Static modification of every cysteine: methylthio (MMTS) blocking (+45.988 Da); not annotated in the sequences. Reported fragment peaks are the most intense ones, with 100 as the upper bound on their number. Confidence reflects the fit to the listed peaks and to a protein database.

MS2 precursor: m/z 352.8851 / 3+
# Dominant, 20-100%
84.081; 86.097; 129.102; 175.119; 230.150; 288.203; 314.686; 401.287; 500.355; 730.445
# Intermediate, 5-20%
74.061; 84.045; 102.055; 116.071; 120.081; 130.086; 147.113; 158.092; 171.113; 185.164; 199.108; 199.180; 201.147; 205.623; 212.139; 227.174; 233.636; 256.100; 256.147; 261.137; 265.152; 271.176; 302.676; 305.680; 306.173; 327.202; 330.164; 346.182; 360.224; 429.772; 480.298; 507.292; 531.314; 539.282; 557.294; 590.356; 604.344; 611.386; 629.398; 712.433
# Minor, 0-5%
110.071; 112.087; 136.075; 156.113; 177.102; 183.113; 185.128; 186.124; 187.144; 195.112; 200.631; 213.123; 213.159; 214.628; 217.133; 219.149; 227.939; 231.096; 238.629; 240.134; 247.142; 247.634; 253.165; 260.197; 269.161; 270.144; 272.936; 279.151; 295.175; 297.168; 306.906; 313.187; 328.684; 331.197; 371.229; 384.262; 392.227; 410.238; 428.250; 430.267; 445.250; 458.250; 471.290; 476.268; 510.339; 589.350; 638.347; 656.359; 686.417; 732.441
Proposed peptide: PTKTEVIIR
Certainty: 0.99
Mods: none | Chemical formula: C47H85N13O14 | Share of listed intensity explained: 65% | Bond coverage: 8 of 8 | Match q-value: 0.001 | Neutral mass: 1055.633 Da | Specificity: one end was not made by the enzyme
Peak assignments: imm T = 74.06; imm E-H2O = 84.05; imm K-NH3 = 84.08; imm L/I = 86.10; imm E = 102.06; imm R-NH3 = 112.09; y1-NH3+ = 158.09; a2+ = 171.11; y1+ = 175.12; VI-CO internal = 185.16; b2+ = 199.11; II-CO internal = 199.18; y3++ = 201.15; b4-H2O++ = 205.62; TK-H2O internal = 212.14; VI internal = 213.16; b4++ = 214.63; II internal = 227.17; TK internal = 230.15; TE internal = 231.10; b5-H2O++ = 270.14; y2-NH3+ = 271.18; b5++ = 279.15; y2+ = 288.20; TKT-H2O internal = 313.19; b3+ = 327.20; b6++ = 328.68; TEV internal = 330.16; TKT internal = 331.20; y3-NH3+ = 384.26; y3+ = 401.29; b4-H2O+ = 410.24; b4+ = 428.25; y7++ = 429.77; y8-H2O++ = 471.29; y8++ = 480.30; y4+ = 500.36; b5-H2O+ = 539.28; b5+ = 557.29; y5-H2O+ = 611.39; y5+ = 629.40; b6-H2O+ = 638.35; b6+ = 656.36; y6-H2O+ = 712.43; y6+ = 730.45

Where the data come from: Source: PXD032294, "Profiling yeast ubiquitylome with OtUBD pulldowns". The sample analysed here came from Saccharomyces cerevisiae. Proteins were cut into peptides with trypsin. The measurements were made on Q Exactive.